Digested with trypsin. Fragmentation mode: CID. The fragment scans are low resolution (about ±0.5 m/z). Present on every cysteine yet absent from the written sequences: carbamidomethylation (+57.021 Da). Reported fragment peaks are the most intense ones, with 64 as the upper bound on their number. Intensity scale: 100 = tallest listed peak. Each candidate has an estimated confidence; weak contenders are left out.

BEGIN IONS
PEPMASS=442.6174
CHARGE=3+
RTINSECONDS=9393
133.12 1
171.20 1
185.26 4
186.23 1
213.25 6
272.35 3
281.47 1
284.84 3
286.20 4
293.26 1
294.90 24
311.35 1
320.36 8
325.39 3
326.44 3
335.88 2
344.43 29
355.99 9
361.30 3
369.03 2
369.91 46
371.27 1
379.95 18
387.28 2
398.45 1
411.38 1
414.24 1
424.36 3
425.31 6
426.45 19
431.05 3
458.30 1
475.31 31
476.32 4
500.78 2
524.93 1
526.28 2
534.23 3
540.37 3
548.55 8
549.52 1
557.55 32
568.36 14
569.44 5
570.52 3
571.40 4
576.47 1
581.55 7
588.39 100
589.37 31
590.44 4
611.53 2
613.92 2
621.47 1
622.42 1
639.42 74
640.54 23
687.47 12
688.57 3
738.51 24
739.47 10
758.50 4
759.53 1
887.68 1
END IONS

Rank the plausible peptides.
* VLLLEAVINTIK	confident

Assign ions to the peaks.
361.30 → y3
475.31 → y4
588.39 → y5
294.90 → y5++
687.47 → y6
344.43 → y6++
758.50 → y7
379.95 → y7++
557.55 → y10++
613.92 → y11++
213.25 → b2
568.36 → b5
639.42 → b6
320.36 → b6++
738.51 → b7
369.91 → b7++
426.45 → b8++
571.40 → y5-NH3
548.55 → y10-H2O++
581.55 → b11-H2O++
185.26 → a2
540.37 → a5
476.32 → y4 13C
569.44 → b5 13C
589.37 → y5 13C
640.54 → b6 13C
688.57 → y6 13C
739.47 → b7 13C
759.53 → y7 13C

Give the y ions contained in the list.
y3, y4, y5, y6, y7, y10 and y11.

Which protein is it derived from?
(S)-3-amino-2-methylpropionate transaminase (CGI_10025808, K1QXS3), residues 331 to 342.

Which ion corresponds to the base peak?
The signal at m/z 588.39 is annotated y5: the last 5 residues (INTIK), charge 1+.

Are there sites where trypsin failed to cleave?
The peptide contains none.